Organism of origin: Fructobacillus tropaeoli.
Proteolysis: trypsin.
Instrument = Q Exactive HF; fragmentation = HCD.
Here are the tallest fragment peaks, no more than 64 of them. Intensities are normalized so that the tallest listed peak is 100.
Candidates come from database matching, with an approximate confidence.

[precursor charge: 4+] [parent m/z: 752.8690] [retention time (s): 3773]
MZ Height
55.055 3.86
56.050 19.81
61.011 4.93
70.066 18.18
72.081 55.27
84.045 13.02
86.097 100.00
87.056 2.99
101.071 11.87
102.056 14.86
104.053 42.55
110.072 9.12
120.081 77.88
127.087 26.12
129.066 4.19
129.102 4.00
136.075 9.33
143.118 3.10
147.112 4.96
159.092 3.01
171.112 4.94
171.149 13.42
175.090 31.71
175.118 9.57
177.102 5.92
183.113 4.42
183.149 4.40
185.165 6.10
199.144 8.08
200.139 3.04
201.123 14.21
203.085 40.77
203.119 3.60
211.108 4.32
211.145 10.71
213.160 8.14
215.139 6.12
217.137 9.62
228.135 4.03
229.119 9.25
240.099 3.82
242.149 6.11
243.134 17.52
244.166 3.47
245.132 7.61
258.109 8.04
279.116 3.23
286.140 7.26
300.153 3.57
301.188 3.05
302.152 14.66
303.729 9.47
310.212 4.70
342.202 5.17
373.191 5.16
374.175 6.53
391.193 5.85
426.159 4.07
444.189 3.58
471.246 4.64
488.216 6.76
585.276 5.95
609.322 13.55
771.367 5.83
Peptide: AMVADLQEQGFMLEVEPLVHSVGHSER
Probability correct: 90%
Modifications: none | Chemical formula: C130H206N36O42S2 | Calculated mass: 3007.4532 Da | Precursor error: -2.1 ppm | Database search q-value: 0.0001 | Protein's organism: Fructobacillus tropaeoli | Observed mass: 3007.447 Da
Annotation: y1 at 175.12; y3 at 391.19; y5 at 585.28; y7 at 771.37; y11^2+ at 609.32; b2 at 203.09; b3 at 302.15; b4 at 373.19; b5 at 488.22; a2 at 175.09; internal-VA-CO at 143.12; internal-VA at 171.11; internal-PL-CO at 183.15; internal-LV-CO at 185.17; internal-DL-CO at 201.12; internal-PL at 211.15; internal-LV at 213.16; internal-LE-CO at 215.14; internal-ML-CO at 217.14; internal-DL at 229.12; internal-QE-H2O at 240.10; internal-LQ at 242.15; internal-LE at 243.13; internal-ML at 245.13; internal-QE at 258.11; internal-FM at 279.12; internal-VAD at 286.14; internal-ADL at 300.15; internal-PLV at 310.21; internal-LEV at 342.20; internal-MLE at 374.18; internal-LEVE at 471.25; immonium P at 70.07; immonium V at 72.08; immonium E-H2O at 84.05; immonium L/I at 86.10; immonium Q at 101.07; immonium E at 102.06; immonium M at 104.05; immonium H at 110.07; immonium F at 120.08